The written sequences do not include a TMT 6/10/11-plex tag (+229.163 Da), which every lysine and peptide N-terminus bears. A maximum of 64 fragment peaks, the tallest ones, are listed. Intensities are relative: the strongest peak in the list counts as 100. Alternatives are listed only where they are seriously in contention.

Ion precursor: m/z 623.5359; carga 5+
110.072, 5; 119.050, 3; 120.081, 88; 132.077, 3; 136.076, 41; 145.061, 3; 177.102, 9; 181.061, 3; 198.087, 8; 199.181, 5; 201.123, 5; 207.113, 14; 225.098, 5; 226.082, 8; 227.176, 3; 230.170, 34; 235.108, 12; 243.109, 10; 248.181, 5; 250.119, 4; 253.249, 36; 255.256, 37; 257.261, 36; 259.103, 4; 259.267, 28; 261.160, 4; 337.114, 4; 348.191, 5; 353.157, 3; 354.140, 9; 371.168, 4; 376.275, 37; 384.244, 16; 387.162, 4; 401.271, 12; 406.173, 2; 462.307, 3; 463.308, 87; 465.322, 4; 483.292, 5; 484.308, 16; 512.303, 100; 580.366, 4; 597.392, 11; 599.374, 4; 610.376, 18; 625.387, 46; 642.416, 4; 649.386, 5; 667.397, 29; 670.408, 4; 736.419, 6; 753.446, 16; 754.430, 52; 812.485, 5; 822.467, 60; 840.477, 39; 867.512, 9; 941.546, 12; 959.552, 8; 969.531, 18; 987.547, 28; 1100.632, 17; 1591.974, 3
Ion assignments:
y1 376.275
y2 463.308
y3 610.376
y4 667.397
y5 754.430
y6 867.512
b2 384.244
b3 512.303
b4 625.387
b5 753.446
b6 840.477
b7 987.547
b8 1100.632
y4-H2O 649.386
b5-NH3 736.419
b6-H2O 822.467
b7-H2O 969.531
a3 484.308
a4 597.392
a6 812.485
a7 959.552
internal SG 145.061
internal LL-CO 199.181
internal LS 201.123
internal SF-CO 207.113
internal LL 227.176
internal SF 235.108
internal NQ 243.109
internal SGN 259.103
internal FL 261.160
internal SFL 348.191
internal QNQ 371.168
internal SGNQ 387.162
internal QNY 406.173
immonium F 120.081
immonium Y 136.076
tag ion 230.170
Possible peptides:
#1 PGQLQSFLLSGNQNQQNYLSGFSK: 0.99
Elemental formula: C133[13C]8H219N35[15N]2O42
Calculated monoisotopic mass: 3112.6347 Da
Error: +2.7 ppm
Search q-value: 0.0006
Observed mass: 3112.643 Da
Order not fixed by the main ion series: P1-G2, L9-Y18

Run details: The biological material was derived from Lathyrus oleraceus subsp. oleraceus. Recorded for this sample: material: seed protein isolate. The digest was prepared with trypsin. Measured on Q Exactive.